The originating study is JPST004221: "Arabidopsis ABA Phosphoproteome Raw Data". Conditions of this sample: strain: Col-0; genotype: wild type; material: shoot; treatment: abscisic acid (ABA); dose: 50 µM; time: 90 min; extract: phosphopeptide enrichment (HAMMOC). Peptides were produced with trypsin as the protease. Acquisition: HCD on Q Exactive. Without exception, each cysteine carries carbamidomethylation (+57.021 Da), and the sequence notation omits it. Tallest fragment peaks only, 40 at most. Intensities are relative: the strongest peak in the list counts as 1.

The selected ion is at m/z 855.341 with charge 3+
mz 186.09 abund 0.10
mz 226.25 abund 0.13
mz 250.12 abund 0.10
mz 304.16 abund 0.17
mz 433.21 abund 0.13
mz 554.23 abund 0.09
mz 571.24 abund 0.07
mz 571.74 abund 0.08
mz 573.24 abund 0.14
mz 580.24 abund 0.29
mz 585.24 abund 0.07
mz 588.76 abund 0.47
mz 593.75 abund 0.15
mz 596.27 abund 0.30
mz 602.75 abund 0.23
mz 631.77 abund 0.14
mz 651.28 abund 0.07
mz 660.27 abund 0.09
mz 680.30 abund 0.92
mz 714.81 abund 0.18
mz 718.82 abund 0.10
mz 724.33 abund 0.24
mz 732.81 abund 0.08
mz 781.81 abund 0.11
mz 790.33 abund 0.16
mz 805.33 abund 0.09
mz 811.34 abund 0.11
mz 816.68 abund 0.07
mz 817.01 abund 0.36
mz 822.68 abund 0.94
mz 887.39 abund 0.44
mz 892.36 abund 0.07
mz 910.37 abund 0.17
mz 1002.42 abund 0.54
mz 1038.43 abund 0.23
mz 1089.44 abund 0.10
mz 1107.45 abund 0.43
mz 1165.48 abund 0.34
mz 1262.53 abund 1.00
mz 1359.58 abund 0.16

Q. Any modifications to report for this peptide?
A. Yes, the peptide bears phosphorylation on S10.

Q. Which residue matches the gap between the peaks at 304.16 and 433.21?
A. Observed 129.05, residue mass 129.04, matched to glutamate (E).

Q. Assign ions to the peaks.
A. 304.16 is y_2; 433.21 is y_3; 596.27 is y_4; 724.33 is y_5; 887.39 is y_6; 1002.42 is y_7; 1165.48 is y_8; 1262.53 is y_9; 631.77 is y_9++; 1359.58 is y_10; 680.30 is y_10++; 186.09 is b_2; 573.24 is b_5; 660.27 is b_6; 910.37 is b_8; 1038.43 is b_9; 714.81 is y_11-H3PO4++; 805.33 is b_7-H2O; 892.36 is b_8-H2O; 1107.45 is b_10-H3PO4; 554.23 is b_10-H3PO4++; 602.75 is b_11-H3PO4++; 651.28 is b_12-H3PO4++; 732.81 is b_13-H3PO4++; 790.33 is b_14-H3PO4++; 822.68 is precursor-H3PO4+++

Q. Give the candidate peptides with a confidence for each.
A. ANSYHSYSQS[+79.9663]PPYDYQYEER
Posterior probability: 99%
Next best: none found

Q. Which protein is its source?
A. Probable ADP-ribosylation factor GTPase-activating protein AGD14 (AGD14, Q8RXE7), residues 148 to 167; it is shared, with other genes numbering 5.

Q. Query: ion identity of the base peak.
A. Peak at m/z 1262.53, assigned y_9: the last 9 residues (PYDYQYEER), charge 1+.